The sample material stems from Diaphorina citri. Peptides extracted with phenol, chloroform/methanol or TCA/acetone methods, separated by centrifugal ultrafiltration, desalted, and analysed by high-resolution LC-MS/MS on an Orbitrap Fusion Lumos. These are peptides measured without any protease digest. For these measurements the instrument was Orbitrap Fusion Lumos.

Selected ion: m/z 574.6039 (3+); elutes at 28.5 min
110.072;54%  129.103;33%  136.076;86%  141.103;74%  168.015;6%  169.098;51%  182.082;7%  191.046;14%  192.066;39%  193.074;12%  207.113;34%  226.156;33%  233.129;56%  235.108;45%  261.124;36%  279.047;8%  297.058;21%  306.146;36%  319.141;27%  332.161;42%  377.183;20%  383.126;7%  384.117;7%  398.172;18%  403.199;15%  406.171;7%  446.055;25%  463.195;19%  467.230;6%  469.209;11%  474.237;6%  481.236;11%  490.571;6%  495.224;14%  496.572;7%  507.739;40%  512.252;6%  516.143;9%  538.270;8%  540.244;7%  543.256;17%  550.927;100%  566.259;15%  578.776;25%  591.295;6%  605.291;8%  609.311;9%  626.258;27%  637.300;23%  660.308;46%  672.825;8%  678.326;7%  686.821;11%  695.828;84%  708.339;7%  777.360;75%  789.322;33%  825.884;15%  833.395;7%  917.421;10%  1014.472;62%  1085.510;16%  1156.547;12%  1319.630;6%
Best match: APYAYAAPKYYGSHY
P(correct): 0.99
Precursor error: +0.8 ppm; Bond coverage: 14 of 14; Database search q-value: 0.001; Observed mass: 1720.790 Da; Order not fixed by the main ion series: none
Labelled peaks:
m/z 110.072: imm(H)
m/z 136.076: imm(Y)
m/z 141.103: a2
m/z 169.098: b2
m/z 182.082: y1
m/z 207.113: YA-CO internal
m/z 226.156: PK internal
m/z 233.129: PY-CO internal
m/z 235.108: YA internal
m/z 261.124: PY internal
m/z 306.146: AYA internal
m/z 319.141: y2
m/z 332.161: b3
m/z 377.183: AYAA internal
m/z 398.172: YAY internal
m/z 403.199: b4
m/z 406.171: y3
m/z 463.195: y4
m/z 469.209: YAYA internal
m/z 495.224: PYAY internal
m/z 507.739: y8 2+
m/z 512.252: KYYG internal
m/z 538.270: a5
m/z 543.256: y9 2+
m/z 550.927: y14 3+
m/z 566.259: b5
m/z 578.776: y10 2+
m/z 626.258: y5
m/z 637.300: b6
m/z 660.308: y11 2+
m/z 686.821: y12-H2O 2+
m/z 695.828: y12 2+
m/z 708.339: b7
m/z 777.360: y13 2+
m/z 789.322: y6
m/z 825.884: y14 2+
m/z 917.421: y7
m/z 1014.472: y8
m/z 1085.510: y9
m/z 1156.547: y10